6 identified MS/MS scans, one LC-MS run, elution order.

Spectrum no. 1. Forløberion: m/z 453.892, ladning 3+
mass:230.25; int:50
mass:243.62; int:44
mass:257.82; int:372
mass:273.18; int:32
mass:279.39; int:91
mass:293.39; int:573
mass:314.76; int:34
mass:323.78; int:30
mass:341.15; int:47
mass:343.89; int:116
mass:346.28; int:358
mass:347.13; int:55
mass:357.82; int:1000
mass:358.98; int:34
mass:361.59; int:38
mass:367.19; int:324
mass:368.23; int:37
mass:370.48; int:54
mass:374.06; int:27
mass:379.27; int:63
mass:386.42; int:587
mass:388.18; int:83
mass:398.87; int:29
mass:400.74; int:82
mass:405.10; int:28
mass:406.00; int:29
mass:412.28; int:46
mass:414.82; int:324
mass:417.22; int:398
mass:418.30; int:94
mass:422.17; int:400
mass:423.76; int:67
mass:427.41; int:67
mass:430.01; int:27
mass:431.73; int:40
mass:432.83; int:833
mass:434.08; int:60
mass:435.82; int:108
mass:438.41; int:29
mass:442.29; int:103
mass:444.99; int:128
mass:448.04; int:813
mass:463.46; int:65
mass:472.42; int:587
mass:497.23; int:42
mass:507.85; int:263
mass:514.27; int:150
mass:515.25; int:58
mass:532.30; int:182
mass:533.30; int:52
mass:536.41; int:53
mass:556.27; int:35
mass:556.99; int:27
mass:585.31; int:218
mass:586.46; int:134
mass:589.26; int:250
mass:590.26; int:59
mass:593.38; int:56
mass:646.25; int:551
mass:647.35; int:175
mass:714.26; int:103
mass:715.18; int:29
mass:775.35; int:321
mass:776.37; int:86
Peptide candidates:
#1 [TMT6plex]-HFAEGGDAGNR: 99%
Elemental formula: C54[13C]4H87N18[15N]O19; Monoisotopic mass: 1358.6530 Da; Bonds covered: 10 of 10; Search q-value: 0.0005; Protein's organism: Paratrimastix pyriformis
Peaks accounted for:
mass:230.25; int:50; assignment:n/a
mass:243.62; int:44; assignment:n/a
mass:257.82; int:372; assignment:b2²⁺
mass:273.18; int:32; assignment:n/a
mass:279.39; int:91; assignment:n/a
mass:293.39; int:573; assignment:b3²⁺
mass:314.76; int:34; assignment:n/a
mass:323.78; int:30; assignment:y7²⁺
mass:341.15; int:47; assignment:n/a
mass:343.89; int:116; assignment:n/a
mass:346.28; int:358; assignment:y3
mass:347.13; int:55; assignment:n/a
mass:357.82; int:1000; assignment:b4²⁺
mass:358.98; int:34; assignment:n/a
mass:361.59; int:38; assignment:n/a
mass:367.19; int:324; assignment:b1
mass:368.23; int:37; assignment:b1 M+1
mass:370.48; int:54; assignment:n/a
mass:374.06; int:27; assignment:n/a
mass:379.27; int:63; assignment:n/a
mass:386.42; int:587; assignment:b5²⁺
mass:388.18; int:83; assignment:y8²⁺
mass:398.87; int:29; assignment:n/a
mass:400.74; int:82; assignment:n/a
mass:405.10; int:28; assignment:n/a
mass:406.00; int:29; assignment:n/a
mass:412.28; int:46; assignment:n/a
mass:414.82; int:324; assignment:b6²⁺
mass:417.22; int:398; assignment:y4
mass:418.30; int:94; assignment:y4 M+1
mass:422.17; int:400; assignment:n/a
mass:423.76; int:67; assignment:y9²⁺
mass:427.41; int:67; assignment:n/a
mass:430.01; int:27; assignment:n/a
mass:431.73; int:40; assignment:n/a
mass:432.83; int:833; assignment:n/a
mass:434.08; int:60; assignment:n/a
mass:435.82; int:108; assignment:n/a
mass:438.41; int:29; assignment:n/a
mass:442.29; int:103; assignment:n/a
mass:444.99; int:128; assignment:n/a
mass:448.04; int:813; assignment:precursor-H2O³⁺
mass:463.46; int:65; assignment:n/a
mass:472.42; int:587; assignment:b7²⁺
mass:497.23; int:42; assignment:n/a
mass:507.85; int:263; assignment:b8²⁺
mass:514.27; int:150; assignment:b2
mass:515.25; int:58; assignment:n/a
mass:532.30; int:182; assignment:y5
mass:533.30; int:52; assignment:y5 M+1
mass:536.41; int:53; assignment:b9²⁺
mass:556.27; int:35; assignment:n/a
mass:556.99; int:27; assignment:n/a
mass:585.31; int:218; assignment:b3
mass:586.46; int:134; assignment:n/a
mass:589.26; int:250; assignment:y6
mass:590.26; int:59; assignment:y6 M+1
mass:593.38; int:56; assignment:b10²⁺
mass:646.25; int:551; assignment:y7
mass:647.35; int:175; assignment:y7 M+1
mass:714.26; int:103; assignment:b4
mass:715.18; int:29; assignment:b4 M+1
mass:775.35; int:321; assignment:y8
mass:776.37; int:86; assignment:y8 M+1

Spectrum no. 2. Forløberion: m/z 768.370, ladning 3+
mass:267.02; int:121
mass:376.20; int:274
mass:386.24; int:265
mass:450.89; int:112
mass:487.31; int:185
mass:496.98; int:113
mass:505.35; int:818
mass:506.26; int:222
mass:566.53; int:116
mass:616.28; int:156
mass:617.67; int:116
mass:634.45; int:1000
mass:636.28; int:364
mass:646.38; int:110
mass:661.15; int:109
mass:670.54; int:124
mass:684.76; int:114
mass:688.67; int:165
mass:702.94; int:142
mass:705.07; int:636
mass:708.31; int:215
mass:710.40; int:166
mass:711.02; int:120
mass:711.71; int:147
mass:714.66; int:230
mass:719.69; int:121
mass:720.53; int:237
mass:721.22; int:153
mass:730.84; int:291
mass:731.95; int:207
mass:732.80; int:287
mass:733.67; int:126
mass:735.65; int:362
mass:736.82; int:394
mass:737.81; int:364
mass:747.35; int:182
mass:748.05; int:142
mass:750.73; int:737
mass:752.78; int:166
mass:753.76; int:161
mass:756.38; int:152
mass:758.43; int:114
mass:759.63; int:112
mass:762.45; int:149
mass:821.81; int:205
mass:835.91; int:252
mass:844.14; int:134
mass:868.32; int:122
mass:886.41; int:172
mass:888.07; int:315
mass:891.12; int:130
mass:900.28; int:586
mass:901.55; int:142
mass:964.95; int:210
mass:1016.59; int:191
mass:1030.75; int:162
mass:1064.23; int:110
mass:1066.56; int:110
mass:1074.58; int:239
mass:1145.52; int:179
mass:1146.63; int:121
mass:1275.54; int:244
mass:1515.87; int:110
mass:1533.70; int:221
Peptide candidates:
#1 K[TMT6plex]EEAAEEEEEEHEEK[TMT6plex]: 95%
Elemental formula: C90[13C]8H153N21[15N]2O40; Monoisotopic mass: 2302.0854 Da; Bonds covered: 10 of 14; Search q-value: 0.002; Protein's organism: Paratrimastix pyriformis
Peaks accounted for:
mass:267.02; int:121; assignment:n/a
mass:376.20; int:274; assignment:y1
mass:386.24; int:265; assignment:y4²⁺
mass:450.89; int:112; assignment:y5²⁺
mass:487.31; int:185; assignment:b2
mass:496.98; int:113; assignment:n/a
mass:505.35; int:818; assignment:y2
mass:506.26; int:222; assignment:y2 M+1
mass:566.53; int:116; assignment:n/a
mass:616.28; int:156; assignment:b3
mass:617.67; int:116; assignment:n/a
mass:634.45; int:1000; assignment:y3
mass:636.28; int:364; assignment:n/a
mass:646.38; int:110; assignment:n/a
mass:661.15; int:109; assignment:n/a
mass:670.54; int:124; assignment:n/a
mass:684.76; int:114; assignment:n/a
mass:688.67; int:165; assignment:n/a
mass:702.94; int:142; assignment:n/a
mass:705.07; int:636; assignment:n/a
mass:708.31; int:215; assignment:n/a
mass:710.40; int:166; assignment:n/a
mass:711.02; int:120; assignment:n/a
mass:711.71; int:147; assignment:n/a
mass:714.66; int:230; assignment:n/a
mass:719.69; int:121; assignment:n/a
mass:720.53; int:237; assignment:n/a
mass:721.22; int:153; assignment:n/a
mass:730.84; int:291; assignment:n/a
mass:731.95; int:207; assignment:n/a
mass:732.80; int:287; assignment:n/a
mass:733.67; int:126; assignment:n/a
mass:735.65; int:362; assignment:n/a
mass:736.82; int:394; assignment:n/a
mass:737.81; int:364; assignment:n/a
mass:747.35; int:182; assignment:n/a
mass:748.05; int:142; assignment:n/a
mass:750.73; int:737; assignment:n/a
mass:752.78; int:166; assignment:n/a
mass:753.76; int:161; assignment:n/a
mass:756.38; int:152; assignment:n/a
mass:758.43; int:114; assignment:b5
mass:759.63; int:112; assignment:n/a
mass:762.45; int:149; assignment:precursor-H2O³⁺
mass:821.81; int:205; assignment:n/a
mass:835.91; int:252; assignment:n/a
mass:844.14; int:134; assignment:n/a
mass:868.32; int:122; assignment:n/a
mass:886.41; int:172; assignment:n/a
mass:888.07; int:315; assignment:n/a
mass:891.12; int:130; assignment:b13-H2O²⁺
mass:900.28; int:586; assignment:y5 or b13²⁺
mass:901.55; int:142; assignment:n/a
mass:964.95; int:210; assignment:n/a
mass:1016.59; int:191; assignment:b7
mass:1030.75; int:162; assignment:n/a
mass:1064.23; int:110; assignment:n/a
mass:1066.56; int:110; assignment:n/a
mass:1074.58; int:239; assignment:n/a
mass:1145.52; int:179; assignment:b8
mass:1146.63; int:121; assignment:b8 M+1
mass:1275.54; int:244; assignment:n/a
mass:1515.87; int:110; assignment:n/a
mass:1533.70; int:221; assignment:n/a

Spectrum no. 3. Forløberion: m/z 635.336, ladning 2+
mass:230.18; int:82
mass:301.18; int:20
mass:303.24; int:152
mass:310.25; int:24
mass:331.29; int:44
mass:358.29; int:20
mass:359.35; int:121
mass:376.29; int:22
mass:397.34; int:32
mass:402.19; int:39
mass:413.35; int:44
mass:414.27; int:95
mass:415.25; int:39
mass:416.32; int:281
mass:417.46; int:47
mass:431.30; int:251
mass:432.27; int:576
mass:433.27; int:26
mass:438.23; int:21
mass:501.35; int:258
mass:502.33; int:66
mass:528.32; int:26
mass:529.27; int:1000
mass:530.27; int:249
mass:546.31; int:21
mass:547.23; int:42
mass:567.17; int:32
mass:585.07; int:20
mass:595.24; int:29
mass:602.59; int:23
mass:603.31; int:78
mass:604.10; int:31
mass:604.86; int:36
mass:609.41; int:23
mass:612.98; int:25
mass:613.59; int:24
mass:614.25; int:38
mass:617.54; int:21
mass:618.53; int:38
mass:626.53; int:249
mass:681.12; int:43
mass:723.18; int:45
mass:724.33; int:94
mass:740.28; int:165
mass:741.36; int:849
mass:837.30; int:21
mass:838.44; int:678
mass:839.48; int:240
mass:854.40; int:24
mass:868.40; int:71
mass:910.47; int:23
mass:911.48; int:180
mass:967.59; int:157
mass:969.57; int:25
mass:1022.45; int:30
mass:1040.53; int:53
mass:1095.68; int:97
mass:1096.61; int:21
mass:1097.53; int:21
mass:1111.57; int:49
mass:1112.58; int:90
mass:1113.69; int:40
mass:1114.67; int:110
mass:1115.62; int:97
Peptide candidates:
#1 [TMT6plex]-EGIPPDQ[Deamidated]QR: 95%
Elemental formula: C51[13C]4H89N14[15N]O19; Monoisotopic mass: 1268.6564 Da; Bonds covered: 7 of 8; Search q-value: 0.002
Peaks accounted for:
mass:230.18; int:82; assignment:n/a
mass:301.18; int:20; assignment:n/a
mass:303.24; int:152; assignment:y2
mass:310.25; int:24; assignment:n/a
mass:331.29; int:44; assignment:a1
mass:358.29; int:20; assignment:n/a
mass:359.35; int:121; assignment:b1
mass:376.29; int:22; assignment:n/a
mass:397.34; int:32; assignment:n/a
mass:402.19; int:39; assignment:n/a
mass:413.35; int:44; assignment:n/a
mass:414.27; int:95; assignment:y3-H2O
mass:415.25; int:39; assignment:n/a
mass:416.32; int:281; assignment:b2
mass:417.46; int:47; assignment:b2 M+1
mass:431.30; int:251; assignment:n/a
mass:432.27; int:576; assignment:y3
mass:433.27; int:26; assignment:y3 M+1
mass:438.23; int:21; assignment:n/a
mass:501.35; int:258; assignment:a3
mass:502.33; int:66; assignment:n/a
mass:528.32; int:26; assignment:n/a
mass:529.27; int:1000; assignment:b3
mass:530.27; int:249; assignment:n/a
mass:546.31; int:21; assignment:n/a
mass:547.23; int:42; assignment:y4
mass:567.17; int:32; assignment:n/a
mass:585.07; int:20; assignment:n/a
mass:595.24; int:29; assignment:n/a
mass:602.59; int:23; assignment:n/a
mass:603.31; int:78; assignment:n/a
mass:604.10; int:31; assignment:n/a
mass:604.86; int:36; assignment:n/a
mass:609.41; int:23; assignment:n/a
mass:612.98; int:25; assignment:n/a
mass:613.59; int:24; assignment:n/a
mass:614.25; int:38; assignment:n/a
mass:617.54; int:21; assignment:n/a
mass:618.53; int:38; assignment:n/a
mass:626.53; int:249; assignment:n/a
mass:681.12; int:43; assignment:n/a
mass:723.18; int:45; assignment:n/a
mass:724.33; int:94; assignment:y6-NH3
mass:740.28; int:165; assignment:n/a
mass:741.36; int:849; assignment:y6
mass:837.30; int:21; assignment:n/a
mass:838.44; int:678; assignment:b6
mass:839.48; int:240; assignment:b6 M+1
mass:854.40; int:24; assignment:y7
mass:868.40; int:71; assignment:n/a
mass:910.47; int:23; assignment:n/a
mass:911.48; int:180; assignment:y8
mass:967.59; int:157; assignment:b7
mass:969.57; int:25; assignment:n/a
mass:1022.45; int:30; assignment:n/a
mass:1040.53; int:53; assignment:n/a
mass:1095.68; int:97; assignment:b8
mass:1096.61; int:21; assignment:b8 M+1
mass:1097.53; int:21; assignment:n/a
mass:1111.57; int:49; assignment:n/a
mass:1112.58; int:90; assignment:n/a
mass:1113.69; int:40; assignment:n/a
mass:1114.67; int:110; assignment:n/a
mass:1115.62; int:97; assignment:n/a

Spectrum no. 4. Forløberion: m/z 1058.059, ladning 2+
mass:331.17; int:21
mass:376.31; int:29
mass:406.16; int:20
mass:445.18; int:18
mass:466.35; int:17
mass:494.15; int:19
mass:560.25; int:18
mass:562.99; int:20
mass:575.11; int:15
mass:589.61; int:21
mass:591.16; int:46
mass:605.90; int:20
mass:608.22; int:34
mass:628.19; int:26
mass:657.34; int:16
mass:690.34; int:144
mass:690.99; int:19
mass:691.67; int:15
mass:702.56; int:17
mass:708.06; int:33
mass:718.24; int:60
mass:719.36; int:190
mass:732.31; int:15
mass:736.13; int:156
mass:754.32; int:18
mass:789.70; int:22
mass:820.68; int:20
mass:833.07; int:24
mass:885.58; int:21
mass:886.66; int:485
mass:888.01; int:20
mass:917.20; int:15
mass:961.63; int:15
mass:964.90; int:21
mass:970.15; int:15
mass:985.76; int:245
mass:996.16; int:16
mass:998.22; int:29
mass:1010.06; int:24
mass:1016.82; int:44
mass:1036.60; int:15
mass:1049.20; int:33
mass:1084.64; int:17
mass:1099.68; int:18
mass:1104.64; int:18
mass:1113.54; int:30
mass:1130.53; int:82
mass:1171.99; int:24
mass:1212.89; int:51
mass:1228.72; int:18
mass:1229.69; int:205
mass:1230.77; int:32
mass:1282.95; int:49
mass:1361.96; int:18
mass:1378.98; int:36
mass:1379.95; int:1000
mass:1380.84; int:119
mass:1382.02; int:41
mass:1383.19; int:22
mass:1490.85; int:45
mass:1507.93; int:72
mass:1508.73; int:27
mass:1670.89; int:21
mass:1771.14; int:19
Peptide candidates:
#1 C[Carbamidomethyl]GINYQPPTVVPGGDLAK[TMT6plex]: 99%
Elemental formula: C91[13C]4H152N23[15N]O28S; Monoisotopic mass: 2114.1033 Da; Bonds covered: 9 of 17; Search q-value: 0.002; Protein's organism: Paratrimastix pyriformis
Peaks accounted for:
mass:331.17; int:21; assignment:b3
mass:376.31; int:29; assignment:y1
mass:406.16; int:20; assignment:n/a
mass:445.18; int:18; assignment:n/a
mass:466.35; int:17; assignment:n/a
mass:494.15; int:19; assignment:n/a
mass:560.25; int:18; assignment:n/a
mass:562.99; int:20; assignment:n/a
mass:575.11; int:15; assignment:n/a
mass:589.61; int:21; assignment:n/a
mass:591.16; int:46; assignment:b5-NH3
mass:605.90; int:20; assignment:n/a
mass:608.22; int:34; assignment:b5
mass:628.19; int:26; assignment:n/a
mass:657.34; int:16; assignment:n/a
mass:690.34; int:144; assignment:y12²⁺
mass:690.99; int:19; assignment:n/a
mass:691.67; int:15; assignment:n/a
mass:702.56; int:17; assignment:n/a
mass:708.06; int:33; assignment:n/a
mass:718.24; int:60; assignment:b6-H2O
mass:719.36; int:190; assignment:b6-NH3
mass:732.31; int:15; assignment:n/a
mass:736.13; int:156; assignment:b6
mass:754.32; int:18; assignment:n/a
mass:789.70; int:22; assignment:y6
mass:820.68; int:20; assignment:n/a
mass:833.07; int:24; assignment:n/a
mass:885.58; int:21; assignment:n/a
mass:886.66; int:485; assignment:y7
mass:888.01; int:20; assignment:n/a
mass:917.20; int:15; assignment:n/a
mass:961.63; int:15; assignment:n/a
mass:964.90; int:21; assignment:n/a
mass:970.15; int:15; assignment:n/a
mass:985.76; int:245; assignment:y8
mass:996.16; int:16; assignment:n/a
mass:998.22; int:29; assignment:n/a
mass:1010.06; int:24; assignment:n/a
mass:1016.82; int:44; assignment:n/a
mass:1036.60; int:15; assignment:n/a
mass:1049.20; int:33; assignment:precursor-H2O²⁺
mass:1084.64; int:17; assignment:n/a
mass:1099.68; int:18; assignment:n/a
mass:1104.64; int:18; assignment:n/a
mass:1113.54; int:30; assignment:b10-NH3
mass:1130.53; int:82; assignment:b10
mass:1171.99; int:24; assignment:n/a
mass:1212.89; int:51; assignment:n/a
mass:1228.72; int:18; assignment:n/a
mass:1229.69; int:205; assignment:b11
mass:1230.77; int:32; assignment:b11 M+1
mass:1282.95; int:49; assignment:y11
mass:1361.96; int:18; assignment:n/a
mass:1378.98; int:36; assignment:n/a
mass:1379.95; int:1000; assignment:y12
mass:1380.84; int:119; assignment:y12 M+1
mass:1382.02; int:41; assignment:n/a
mass:1383.19; int:22; assignment:n/a
mass:1490.85; int:45; assignment:y13-NH3
mass:1507.93; int:72; assignment:y13
mass:1508.73; int:27; assignment:y13 M+1
mass:1670.89; int:21; assignment:y14
mass:1771.14; int:19; assignment:n/a

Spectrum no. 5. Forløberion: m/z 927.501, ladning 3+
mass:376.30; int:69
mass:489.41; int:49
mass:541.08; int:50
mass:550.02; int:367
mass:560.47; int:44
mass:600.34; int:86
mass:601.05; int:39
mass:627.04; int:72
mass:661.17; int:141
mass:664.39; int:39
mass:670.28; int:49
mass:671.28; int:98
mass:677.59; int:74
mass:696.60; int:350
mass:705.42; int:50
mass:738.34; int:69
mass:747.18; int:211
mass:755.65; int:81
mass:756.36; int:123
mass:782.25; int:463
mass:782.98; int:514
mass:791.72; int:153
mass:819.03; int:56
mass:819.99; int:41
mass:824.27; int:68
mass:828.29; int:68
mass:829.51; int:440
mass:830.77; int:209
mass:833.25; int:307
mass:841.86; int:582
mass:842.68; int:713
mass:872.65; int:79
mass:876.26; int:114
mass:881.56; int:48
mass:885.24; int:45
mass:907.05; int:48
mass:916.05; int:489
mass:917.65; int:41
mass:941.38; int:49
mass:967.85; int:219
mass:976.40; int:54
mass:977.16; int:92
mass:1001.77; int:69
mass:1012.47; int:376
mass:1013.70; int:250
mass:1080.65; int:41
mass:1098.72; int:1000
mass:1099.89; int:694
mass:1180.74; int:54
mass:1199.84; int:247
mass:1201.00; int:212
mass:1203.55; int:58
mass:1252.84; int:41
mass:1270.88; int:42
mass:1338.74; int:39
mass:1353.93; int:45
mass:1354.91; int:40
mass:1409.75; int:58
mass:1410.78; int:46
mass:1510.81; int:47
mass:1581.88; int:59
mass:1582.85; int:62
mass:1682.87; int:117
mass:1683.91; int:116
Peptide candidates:
#1 [TMT6plex]-GYVDYNAPAGTATATPATPATALK[TMT6plex]: 99%
Elemental formula: C119[13C]8H200N28[15N]2O39; Monoisotopic mass: 2779.4798 Da; Bonds covered: 14 of 23; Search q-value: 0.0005; Protein's organism: Paratrimastix pyriformis
Peaks accounted for:
mass:376.30; int:69; assignment:y1
mass:489.41; int:49; assignment:y2
mass:541.08; int:50; assignment:n/a
mass:550.02; int:367; assignment:y9²⁺
mass:560.47; int:44; assignment:y3
mass:600.34; int:86; assignment:y10²⁺
mass:601.05; int:39; assignment:n/a
mass:627.04; int:72; assignment:n/a
mass:661.17; int:141; assignment:n/a
mass:664.39; int:39; assignment:b4
mass:670.28; int:49; assignment:n/a
mass:671.28; int:98; assignment:n/a
mass:677.59; int:74; assignment:y12-H2O²⁺
mass:696.60; int:350; assignment:b12-H2O²⁺
mass:705.42; int:50; assignment:b12²⁺
mass:738.34; int:69; assignment:n/a
mass:747.18; int:211; assignment:b13-H2O²⁺
mass:755.65; int:81; assignment:n/a
mass:756.36; int:123; assignment:b13²⁺
mass:782.25; int:463; assignment:b14-H2O²⁺
mass:782.98; int:514; assignment:n/a
mass:791.72; int:153; assignment:b14²⁺
mass:819.03; int:56; assignment:n/a
mass:819.99; int:41; assignment:n/a
mass:824.27; int:68; assignment:n/a
mass:828.29; int:68; assignment:n/a
mass:829.51; int:440; assignment:y6
mass:830.77; int:209; assignment:n/a
mass:833.25; int:307; assignment:b15-H2O²⁺
mass:841.86; int:582; assignment:b15²⁺
mass:842.68; int:713; assignment:n/a
mass:872.65; int:79; assignment:n/a
mass:876.26; int:114; assignment:y17-H2O²⁺
mass:881.56; int:48; assignment:b16-H2O²⁺
mass:885.24; int:45; assignment:y17²⁺
mass:907.05; int:48; assignment:n/a
mass:916.05; int:489; assignment:n/a
mass:917.65; int:41; assignment:n/a
mass:941.38; int:49; assignment:b6
mass:967.85; int:219; assignment:n/a
mass:976.40; int:54; assignment:b18²⁺
mass:977.16; int:92; assignment:n/a
mass:1001.77; int:69; assignment:y8
mass:1012.47; int:376; assignment:b7
mass:1013.70; int:250; assignment:n/a
mass:1080.65; int:41; assignment:y9-H2O
mass:1098.72; int:1000; assignment:y9
mass:1099.89; int:694; assignment:y9 M+1
mass:1180.74; int:54; assignment:b9
mass:1199.84; int:247; assignment:y10
mass:1201.00; int:212; assignment:y10 M+1
mass:1203.55; int:58; assignment:n/a
mass:1252.84; int:41; assignment:y11-H2O
mass:1270.88; int:42; assignment:y11
mass:1338.74; int:39; assignment:b11
mass:1353.93; int:45; assignment:n/a
mass:1354.91; int:40; assignment:n/a
mass:1409.75; int:58; assignment:b12
mass:1410.78; int:46; assignment:b12 M+1
mass:1510.81; int:47; assignment:b13
mass:1581.88; int:59; assignment:b14
mass:1582.85; int:62; assignment:n/a
mass:1682.87; int:117; assignment:b15
mass:1683.91; int:116; assignment:b15 M+1

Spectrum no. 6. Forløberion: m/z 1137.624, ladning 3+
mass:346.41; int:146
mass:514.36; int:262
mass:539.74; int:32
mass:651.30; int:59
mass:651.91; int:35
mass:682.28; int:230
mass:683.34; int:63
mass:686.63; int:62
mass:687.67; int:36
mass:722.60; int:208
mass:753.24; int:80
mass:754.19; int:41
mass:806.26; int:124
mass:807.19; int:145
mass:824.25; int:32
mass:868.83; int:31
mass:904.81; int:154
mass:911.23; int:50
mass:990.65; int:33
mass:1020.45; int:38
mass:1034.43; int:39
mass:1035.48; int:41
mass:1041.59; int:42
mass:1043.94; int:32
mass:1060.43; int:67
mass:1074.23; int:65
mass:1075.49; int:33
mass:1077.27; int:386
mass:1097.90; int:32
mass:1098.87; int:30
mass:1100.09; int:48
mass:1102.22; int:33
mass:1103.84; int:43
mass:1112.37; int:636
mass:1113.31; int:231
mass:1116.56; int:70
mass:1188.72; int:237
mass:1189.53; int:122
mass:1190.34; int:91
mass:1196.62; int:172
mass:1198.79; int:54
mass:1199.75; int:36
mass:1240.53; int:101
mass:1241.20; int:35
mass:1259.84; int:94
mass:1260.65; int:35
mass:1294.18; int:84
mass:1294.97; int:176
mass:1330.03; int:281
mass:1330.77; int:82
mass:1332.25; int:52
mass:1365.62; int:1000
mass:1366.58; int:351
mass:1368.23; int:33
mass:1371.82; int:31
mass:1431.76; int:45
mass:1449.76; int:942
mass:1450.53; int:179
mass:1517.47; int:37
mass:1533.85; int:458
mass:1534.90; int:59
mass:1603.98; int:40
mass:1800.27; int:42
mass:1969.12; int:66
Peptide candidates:
#1 [TMT6plex]-EEPPRPVAPVAAPAPVATTAAPAPVAAPAPAPTQ[Deamidated]: 85%
Elemental formula: C152[13C]4H249N38[15N]O46; Monoisotopic mass: 3409.8448 Da; Bonds covered: 11 of 33; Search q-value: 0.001; Protein's organism: Paratrimastix pyriformis
Peaks accounted for:
mass:346.41; int:146; assignment:y3
mass:514.36; int:262; assignment:y5
mass:539.74; int:32; assignment:n/a
mass:651.30; int:59; assignment:n/a
mass:651.91; int:35; assignment:n/a
mass:682.28; int:230; assignment:y7 or b4
mass:683.34; int:63; assignment:n/a
mass:686.63; int:62; assignment:n/a
mass:687.67; int:36; assignment:n/a
mass:722.60; int:208; assignment:b12²⁺
mass:753.24; int:80; assignment:n/a
mass:754.19; int:41; assignment:n/a
mass:806.26; int:124; assignment:n/a
mass:807.19; int:145; assignment:n/a
mass:824.25; int:32; assignment:n/a
mass:868.83; int:31; assignment:n/a
mass:904.81; int:154; assignment:b16²⁺
mass:911.23; int:50; assignment:n/a
mass:990.65; int:33; assignment:b18²⁺
mass:1020.45; int:38; assignment:n/a
mass:1034.43; int:39; assignment:n/a
mass:1035.48; int:41; assignment:n/a
mass:1041.59; int:42; assignment:n/a
mass:1043.94; int:32; assignment:n/a
mass:1060.43; int:67; assignment:n/a
mass:1074.23; int:65; assignment:n/a
mass:1075.49; int:33; assignment:n/a
mass:1077.27; int:386; assignment:n/a
mass:1097.90; int:32; assignment:n/a
mass:1098.87; int:30; assignment:n/a
mass:1100.09; int:48; assignment:n/a
mass:1102.22; int:33; assignment:n/a
mass:1103.84; int:43; assignment:n/a
mass:1112.37; int:636; assignment:b21²⁺
mass:1113.31; int:231; assignment:n/a
mass:1116.56; int:70; assignment:n/a
mass:1188.72; int:237; assignment:y13
mass:1189.53; int:122; assignment:y13 M+1
mass:1190.34; int:91; assignment:n/a
mass:1196.62; int:172; assignment:b23²⁺
mass:1198.79; int:54; assignment:n/a
mass:1199.75; int:36; assignment:n/a
mass:1240.53; int:101; assignment:n/a
mass:1241.20; int:35; assignment:n/a
mass:1259.84; int:94; assignment:y14
mass:1260.65; int:35; assignment:y14 M+1
mass:1294.18; int:84; assignment:b25²⁺
mass:1294.97; int:176; assignment:n/a
mass:1330.03; int:281; assignment:b26²⁺
mass:1330.77; int:82; assignment:y15
mass:1332.25; int:52; assignment:n/a
mass:1365.62; int:1000; assignment:y30²⁺ or b27²⁺
mass:1366.58; int:351; assignment:n/a
mass:1368.23; int:33; assignment:n/a
mass:1371.82; int:31; assignment:n/a
mass:1431.76; int:45; assignment:y16
mass:1449.76; int:942; assignment:b29²⁺
mass:1450.53; int:179; assignment:n/a
mass:1517.47; int:37; assignment:n/a
mass:1533.85; int:458; assignment:b31²⁺
mass:1534.90; int:59; assignment:n/a
mass:1603.98; int:40; assignment:y18
mass:1800.27; int:42; assignment:n/a
mass:1969.12; int:66; assignment:n/a

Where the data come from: The material is from Paratrimastix pyriformis. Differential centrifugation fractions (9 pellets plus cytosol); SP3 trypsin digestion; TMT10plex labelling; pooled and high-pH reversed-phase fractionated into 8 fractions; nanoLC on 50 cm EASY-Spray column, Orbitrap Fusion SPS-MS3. Sample conditions: material: cells; tmt channels: differential centrifugation subcellular fractions (LOPIT). Peptides were generated by digestion with trypsin. Spectra were acquired by CID fragmentation; the instrument was Orbitrap Fusion. Fragment tolerance: 0.5 m/z.